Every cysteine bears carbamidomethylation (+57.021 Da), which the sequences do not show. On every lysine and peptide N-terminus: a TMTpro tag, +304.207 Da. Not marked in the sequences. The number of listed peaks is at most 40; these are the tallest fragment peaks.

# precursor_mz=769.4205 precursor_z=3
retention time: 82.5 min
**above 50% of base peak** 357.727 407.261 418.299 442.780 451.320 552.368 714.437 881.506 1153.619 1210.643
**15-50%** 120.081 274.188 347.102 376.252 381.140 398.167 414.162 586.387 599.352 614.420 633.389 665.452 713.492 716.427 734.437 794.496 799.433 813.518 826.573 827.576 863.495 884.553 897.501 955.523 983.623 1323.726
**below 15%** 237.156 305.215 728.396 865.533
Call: LSQTFP(ox)NADFAEITK
How sure: 70%
Competing matches: other, 30%
What each peak is: y1 +K at 451.320; y2 +T at 552.368; y3 +I at 665.452; y4 +E at 794.496; y5 +A at 865.533; b1 +L at 418.299; b3 +SQ at 633.389; b4 +T at 734.437; b5 +F at 881.506; b4-H2O at 716.427; b5-H2O at 863.495; int P(ox)NAD at 414.162; immonium F at 120.081; intact tag at 305.215

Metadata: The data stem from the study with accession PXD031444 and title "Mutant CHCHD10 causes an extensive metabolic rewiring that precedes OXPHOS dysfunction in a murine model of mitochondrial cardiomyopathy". Species sampled: Mus musculus. Enzyme used for proteolysis: trypsin. Instrument = Orbitrap Fusion Lumos; fragmentation = HCD.